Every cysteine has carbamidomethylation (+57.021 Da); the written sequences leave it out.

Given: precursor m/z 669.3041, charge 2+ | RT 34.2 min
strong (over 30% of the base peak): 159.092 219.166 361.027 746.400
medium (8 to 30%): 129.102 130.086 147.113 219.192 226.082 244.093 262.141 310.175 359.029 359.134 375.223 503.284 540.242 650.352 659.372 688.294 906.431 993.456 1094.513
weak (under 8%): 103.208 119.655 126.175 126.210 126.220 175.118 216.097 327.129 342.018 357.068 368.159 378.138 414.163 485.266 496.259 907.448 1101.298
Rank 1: ENTSCSGVQLDK (very high, 99%)
Mods: only the fixed ones | Calculated monoisotopic mass: 1336.5929 Da | Error: +0.6 ppm | Backbone bonds with an ion: 9 of 11 | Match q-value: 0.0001 | Source protein: WD repeat-containing protein 26 homolog (CG7611, Q7K0L4) | Protein positions: 84-95 | Species: Drosophila melanogaster | Order taken from the database: E1-N2, G7-V8
Identified fragments: y1 147.113 | y2 262.141 | y3 375.223 | y4 503.284 | y6 659.372 | y7 746.400 | y8 906.431 | y9 993.456 | y10 1094.513 | b2 244.093 | y1-H2O 129.102 | y1-NH3 130.086 | y4-H2O 485.266 | b2-H2O 226.082 | b3-H2O 327.129 | b4-H2O 414.163 | a2 216.097

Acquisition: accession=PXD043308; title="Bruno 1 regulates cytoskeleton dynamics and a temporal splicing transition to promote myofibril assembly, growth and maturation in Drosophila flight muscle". The sample comes from Drosophila melanogaster. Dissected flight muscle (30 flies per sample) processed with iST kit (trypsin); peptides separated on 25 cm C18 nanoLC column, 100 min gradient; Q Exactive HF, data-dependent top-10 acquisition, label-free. Conditions of this sample: material: flight muscle. Proteins were proteolysed with trypsin. The mass spectrometer used was Q Exactive HF, with HCD as the fragmentation method.